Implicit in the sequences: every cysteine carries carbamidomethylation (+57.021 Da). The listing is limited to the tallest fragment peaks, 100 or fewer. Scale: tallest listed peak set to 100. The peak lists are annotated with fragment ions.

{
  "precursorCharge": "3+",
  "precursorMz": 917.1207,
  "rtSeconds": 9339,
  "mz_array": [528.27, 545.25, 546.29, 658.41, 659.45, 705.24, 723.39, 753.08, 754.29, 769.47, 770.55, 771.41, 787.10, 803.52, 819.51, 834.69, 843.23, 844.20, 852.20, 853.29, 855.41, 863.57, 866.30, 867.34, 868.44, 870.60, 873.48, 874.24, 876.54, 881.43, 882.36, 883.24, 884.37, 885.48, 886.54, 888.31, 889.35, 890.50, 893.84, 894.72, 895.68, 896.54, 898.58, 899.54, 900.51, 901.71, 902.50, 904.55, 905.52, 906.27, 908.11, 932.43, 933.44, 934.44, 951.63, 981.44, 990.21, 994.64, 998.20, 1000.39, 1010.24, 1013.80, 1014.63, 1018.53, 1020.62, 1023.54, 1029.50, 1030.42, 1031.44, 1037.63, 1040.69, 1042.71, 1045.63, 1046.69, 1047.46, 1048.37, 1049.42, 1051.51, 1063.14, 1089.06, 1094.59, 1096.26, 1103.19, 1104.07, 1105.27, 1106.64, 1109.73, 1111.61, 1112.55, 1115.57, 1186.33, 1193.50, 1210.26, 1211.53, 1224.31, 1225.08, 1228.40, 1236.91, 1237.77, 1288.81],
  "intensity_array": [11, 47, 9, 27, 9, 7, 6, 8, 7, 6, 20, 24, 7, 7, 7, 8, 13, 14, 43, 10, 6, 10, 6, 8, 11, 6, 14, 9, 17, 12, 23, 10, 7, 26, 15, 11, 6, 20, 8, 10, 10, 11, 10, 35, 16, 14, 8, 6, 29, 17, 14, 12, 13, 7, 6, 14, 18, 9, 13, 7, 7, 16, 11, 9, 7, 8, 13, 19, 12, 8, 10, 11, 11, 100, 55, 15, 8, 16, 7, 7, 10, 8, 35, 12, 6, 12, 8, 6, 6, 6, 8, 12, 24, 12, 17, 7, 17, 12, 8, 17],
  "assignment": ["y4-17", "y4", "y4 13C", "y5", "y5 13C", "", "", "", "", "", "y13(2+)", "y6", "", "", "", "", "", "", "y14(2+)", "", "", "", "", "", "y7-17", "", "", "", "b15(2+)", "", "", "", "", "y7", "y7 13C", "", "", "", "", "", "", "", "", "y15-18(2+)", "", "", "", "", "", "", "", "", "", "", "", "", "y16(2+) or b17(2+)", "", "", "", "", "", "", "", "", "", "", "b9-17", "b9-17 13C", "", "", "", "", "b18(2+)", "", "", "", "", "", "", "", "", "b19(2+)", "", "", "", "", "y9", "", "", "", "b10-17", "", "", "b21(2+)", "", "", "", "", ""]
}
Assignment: NYN[+0.9840]GASYYIYPTTELLNLLNQQR - 0.70; alternatively N[+0.9840]YNGASYYIYPTTELLNLLNQQR - 0.15
Too few site-determining ions to place the modification firmly.

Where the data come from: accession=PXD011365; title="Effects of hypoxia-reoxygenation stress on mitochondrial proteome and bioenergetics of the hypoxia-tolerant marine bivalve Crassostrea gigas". Species sampled: Magallana gigas. Sample conditions: material: gill mitochondria; extract: phosphoprotein-enriched mitochondrial proteins. The peptides result from digestion with trypsin. Fragmentation = CID. MS2 resolution: low (0.5 m/z tolerance).